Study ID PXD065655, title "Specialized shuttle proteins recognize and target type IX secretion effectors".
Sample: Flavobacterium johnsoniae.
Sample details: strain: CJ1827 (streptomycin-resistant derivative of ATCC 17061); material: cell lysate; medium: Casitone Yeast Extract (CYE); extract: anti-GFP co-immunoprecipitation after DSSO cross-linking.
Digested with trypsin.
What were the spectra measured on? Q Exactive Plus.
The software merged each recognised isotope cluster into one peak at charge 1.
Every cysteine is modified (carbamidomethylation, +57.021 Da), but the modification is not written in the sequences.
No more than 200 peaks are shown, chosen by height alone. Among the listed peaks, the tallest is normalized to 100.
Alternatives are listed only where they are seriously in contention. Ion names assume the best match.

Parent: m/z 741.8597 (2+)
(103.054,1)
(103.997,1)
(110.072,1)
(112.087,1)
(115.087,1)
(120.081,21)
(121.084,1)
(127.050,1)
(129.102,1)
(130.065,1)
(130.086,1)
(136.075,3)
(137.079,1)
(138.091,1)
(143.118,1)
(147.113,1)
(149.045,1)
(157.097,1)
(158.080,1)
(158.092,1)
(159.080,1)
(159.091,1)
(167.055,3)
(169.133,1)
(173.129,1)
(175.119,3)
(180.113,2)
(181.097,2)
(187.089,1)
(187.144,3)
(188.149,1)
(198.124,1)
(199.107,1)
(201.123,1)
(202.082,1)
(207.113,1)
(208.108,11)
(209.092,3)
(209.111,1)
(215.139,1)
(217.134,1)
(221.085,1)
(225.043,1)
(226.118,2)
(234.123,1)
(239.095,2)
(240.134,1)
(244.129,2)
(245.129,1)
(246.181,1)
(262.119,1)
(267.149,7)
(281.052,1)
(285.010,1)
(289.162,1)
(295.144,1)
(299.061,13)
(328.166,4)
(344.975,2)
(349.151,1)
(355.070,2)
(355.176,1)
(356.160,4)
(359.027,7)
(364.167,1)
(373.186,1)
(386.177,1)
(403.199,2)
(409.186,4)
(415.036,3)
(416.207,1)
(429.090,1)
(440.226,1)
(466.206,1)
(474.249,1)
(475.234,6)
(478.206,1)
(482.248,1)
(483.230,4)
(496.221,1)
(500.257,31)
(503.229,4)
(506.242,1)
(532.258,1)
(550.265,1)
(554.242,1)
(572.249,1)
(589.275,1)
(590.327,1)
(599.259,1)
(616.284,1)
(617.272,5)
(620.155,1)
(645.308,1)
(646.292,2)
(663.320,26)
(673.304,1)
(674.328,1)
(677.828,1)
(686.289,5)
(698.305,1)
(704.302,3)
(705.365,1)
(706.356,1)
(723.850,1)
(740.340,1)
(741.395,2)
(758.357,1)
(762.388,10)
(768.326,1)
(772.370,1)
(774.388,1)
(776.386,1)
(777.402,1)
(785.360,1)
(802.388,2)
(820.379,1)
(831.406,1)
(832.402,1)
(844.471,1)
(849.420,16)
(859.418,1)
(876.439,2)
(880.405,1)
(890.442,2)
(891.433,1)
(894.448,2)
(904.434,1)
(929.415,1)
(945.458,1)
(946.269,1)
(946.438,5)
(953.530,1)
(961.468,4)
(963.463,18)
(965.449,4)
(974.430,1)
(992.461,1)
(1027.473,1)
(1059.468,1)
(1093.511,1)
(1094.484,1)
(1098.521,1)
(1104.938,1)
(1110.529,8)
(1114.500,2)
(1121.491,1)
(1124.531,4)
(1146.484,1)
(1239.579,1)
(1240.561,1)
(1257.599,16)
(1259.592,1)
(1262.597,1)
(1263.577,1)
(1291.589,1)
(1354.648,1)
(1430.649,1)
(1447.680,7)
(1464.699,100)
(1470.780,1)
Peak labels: [(112.087, "Imm-R-NH3"), (120.081, "Imm-F"), (121.084, "Imm-F isotope"), (136.075, "Imm-Y"), (137.079, "Imm-Y isotope"), (158.092, "y1-NH3"), (175.119, "y1"), (198.124, "a2"), (202.082, "internal-NS"), (208.108, "b2-H2O"), (209.092, "b2-NH3"), (209.111, "b2-H2O isotope"), (217.134, "internal-PF-CO"), (226.118, "b2"), (234.123, "internal-FN-CO"), (245.129, "internal-PF"), (262.119, "internal-FN"), (267.149, "internal-FF-CO"), (289.162, "y2"), (295.144, "internal-FF"), (349.151, "internal-FNS"), (355.176, "b3-H2O"), (356.160, "b3-NH3"), (373.186, "b3"), (386.177, "y3-NH3"), (409.186, "internal-FFN"), (416.207, "y7-H2O 2+"), (482.248, "y4-H2O"), (483.230, "y4-NH3"), (496.221, "internal-FFNS"), (500.257, "y4"), (503.229, "b4-NH3"), (506.242, "internal-PFFN"), (616.284, "b5-H2O"), (617.272, "b5-NH3"), (646.292, "y5-NH3"), (663.320, "y5"), (677.828, "y11 2+"), (704.302, "b6-NH3"), (762.388, "y6"), (802.388, "b7-H2O"), (831.406, "y7-H2O"), (849.420, "y7"), (945.458, "y8-H2O"), (946.438, "y8-NH3"), (963.463, "y8"), (965.449, "b8-H2O"), (1093.511, "y9-NH3"), (1110.529, "y9"), (1239.579, "y10-H2O"), (1240.561, "y10-NH3"), (1257.599, "y10"), (1354.648, "y11")]
Peptide call: QPFFNSVYPNNR
P(correct): 99%
Formula: C68H95N19O19
Share of listed intensity explained: 50%